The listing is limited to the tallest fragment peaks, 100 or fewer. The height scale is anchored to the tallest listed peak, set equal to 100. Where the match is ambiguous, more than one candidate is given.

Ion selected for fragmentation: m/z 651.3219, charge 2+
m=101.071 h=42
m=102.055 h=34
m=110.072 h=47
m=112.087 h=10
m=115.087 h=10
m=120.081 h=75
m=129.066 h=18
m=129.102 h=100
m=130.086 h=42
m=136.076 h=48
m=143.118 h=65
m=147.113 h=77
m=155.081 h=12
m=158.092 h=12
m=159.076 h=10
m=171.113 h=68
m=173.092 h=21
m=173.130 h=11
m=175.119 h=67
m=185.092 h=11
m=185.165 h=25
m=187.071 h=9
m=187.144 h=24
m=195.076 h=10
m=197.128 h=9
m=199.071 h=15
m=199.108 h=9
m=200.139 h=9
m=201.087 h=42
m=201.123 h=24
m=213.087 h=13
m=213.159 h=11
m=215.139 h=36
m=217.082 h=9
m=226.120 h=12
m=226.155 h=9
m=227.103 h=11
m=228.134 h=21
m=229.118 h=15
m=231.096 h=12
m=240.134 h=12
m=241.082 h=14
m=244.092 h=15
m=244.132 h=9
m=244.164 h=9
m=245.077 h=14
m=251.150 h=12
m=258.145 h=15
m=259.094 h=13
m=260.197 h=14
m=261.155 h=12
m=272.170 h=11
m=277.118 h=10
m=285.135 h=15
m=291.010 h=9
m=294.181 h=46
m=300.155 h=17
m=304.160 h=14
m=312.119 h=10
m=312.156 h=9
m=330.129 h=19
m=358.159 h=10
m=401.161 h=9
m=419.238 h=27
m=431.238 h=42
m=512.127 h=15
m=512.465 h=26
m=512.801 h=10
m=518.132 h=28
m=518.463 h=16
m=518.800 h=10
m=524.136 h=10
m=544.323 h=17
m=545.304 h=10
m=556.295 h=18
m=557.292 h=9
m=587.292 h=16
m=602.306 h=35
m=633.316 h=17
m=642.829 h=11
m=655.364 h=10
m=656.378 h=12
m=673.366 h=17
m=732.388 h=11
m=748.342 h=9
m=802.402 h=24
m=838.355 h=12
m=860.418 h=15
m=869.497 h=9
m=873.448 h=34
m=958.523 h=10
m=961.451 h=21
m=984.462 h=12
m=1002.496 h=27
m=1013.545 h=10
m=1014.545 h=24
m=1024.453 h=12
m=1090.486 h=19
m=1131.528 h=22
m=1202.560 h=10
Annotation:
- y1 +K, 147.113
- y2 +F, 294.181
- y3 +H, 431.238
- y4 +I, 544.323
- y5 +E, 673.366
- y6 +E, 802.402
- y7 +A, 873.448
- y8 +E, 1002.496
- y9 +E, 1131.528
- y10 +A, 1202.560
- b2 +VA, 171.113
- b3 +E, 300.155
- y1-18, 129.102
- y1-17, 130.086
- a2, 143.118
- int. AEE-18, 312.119
- int. AEE, 330.129
- imm E, 102.055
- imm H, 110.072
- imm F, 120.081
Best match: VAEEAEEIHFK
ID confidence: 0.99
Monoisotopic mass: 1300.6299 Da | Error: -0.5 ppm | Protein match: Serine/threonine-protein kinase Nek4 (NEK4, P51957) | Neutral mass: 1300.629 Da

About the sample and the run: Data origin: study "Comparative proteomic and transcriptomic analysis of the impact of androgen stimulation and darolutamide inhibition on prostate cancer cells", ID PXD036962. The biological material was derived from Homo sapiens. Sample conditions: strain: VCaP; material: prostate cancer cell line. The peptides result from digestion with trypsin. Instrument and fragmentation method: Q Exactive Plus, HCD.